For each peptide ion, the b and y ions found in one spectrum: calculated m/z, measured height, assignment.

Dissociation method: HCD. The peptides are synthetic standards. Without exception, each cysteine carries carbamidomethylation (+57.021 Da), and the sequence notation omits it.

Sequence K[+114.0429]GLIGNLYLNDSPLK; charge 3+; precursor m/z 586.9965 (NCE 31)
147.113	5	y1+
260.197	2	y2+
300.167	1	b2+
349.203	4	b6++
357.250	21	y3+
393.721	4	y7++
405.745	7	b7++
413.251	7	b3+
444.282	15	y4+
475.253	4	y8++
526.335	13	b4+
559.309	12	y5+
583.356	9	b5+
673.352	68	y6+
697.399	62	b6+
786.436	100	y7+
810.483	65	b7+
949.499	45	y8+
973.547	18	b8+
1062.583	3	y9+

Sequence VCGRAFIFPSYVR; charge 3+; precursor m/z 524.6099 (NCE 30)
175.119	5	y1+
260.106	2	b2+
311.171	33	y5++
346.171	7	b6++
384.706	5	y6++
402.713	3	b7++
437.251	6	y3+
524.283	23	y4+
544.266	2	b5+
621.336	100	y5+
656.862	22	y11++
691.334	24	b6+
736.877	42	y12++
768.404	17	y6+
804.419	47	b7+
881.488	2	y7+
951.487	17	b8+

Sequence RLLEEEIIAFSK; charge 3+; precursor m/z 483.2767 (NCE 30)
147.113	59	y1+
234.145	24	y2+
270.192	7	b2+
283.171	6	y5++
381.213	33	y3+
383.277	24	b3+
385.706	2	b6++
452.250	72	y4+
512.319	40	b4+
565.334	74	y5+
641.362	43	b5+
678.419	23	y6+
770.404	100	b6+
807.461	6	y7+
883.488	27	b7+
936.504	2	y8+

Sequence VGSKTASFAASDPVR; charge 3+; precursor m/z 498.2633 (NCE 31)
157.097	5	b2+
175.119	9	y1+
186.124	4	y3++
274.187	1	y2+
322.672	1	y6++
358.190	1	y7++
371.240	100	y3+
389.708	5	b8++
425.227	5	b9++
473.272	2	b5+
486.267	19	y4+
544.309	3	b6+
573.299	54	y5+
631.341	23	b7+
644.336	59	y6+
697.357	8	y14++
715.373	24	y7+
778.409	32	b8+
849.446	16	b9+
862.442	4	y8+
920.484	2	b10+
949.474	1	y9+
1121.559	2	y11+

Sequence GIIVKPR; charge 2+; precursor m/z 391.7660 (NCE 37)
171.113	24	b2+
175.119	37	y1+
250.171	3	y4++
272.172	37	y2+
284.197	3	b3+
306.713	31	y5++
400.267	37	y3+
499.335	80	y4+
612.419	100	y5+

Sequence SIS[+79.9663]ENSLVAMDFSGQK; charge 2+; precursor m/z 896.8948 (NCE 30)
147.113	13	y1+
201.123	11	b2+
332.193	10	y3+
368.122	9	b3+
419.225	13	y4+
566.293	22	y5+
681.320	31	y6+
713.338	14	y13++
812.361	27	y7+
883.398	100	y8+
982.466	53	y9+
1095.550	21	y10+
1182.582	14	y11+

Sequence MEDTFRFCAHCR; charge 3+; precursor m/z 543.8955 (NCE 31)
175.119	5	y1+
261.090	11	b2+
335.150	3	y2+
376.117	2	b3+
472.209	3	y3+
503.727	3	y7++
543.246	3	y4+
577.261	8	y8++
627.785	36	y9++
685.298	100	y10++
703.276	2	y5+
749.819	89	y11++
850.345	3	y6+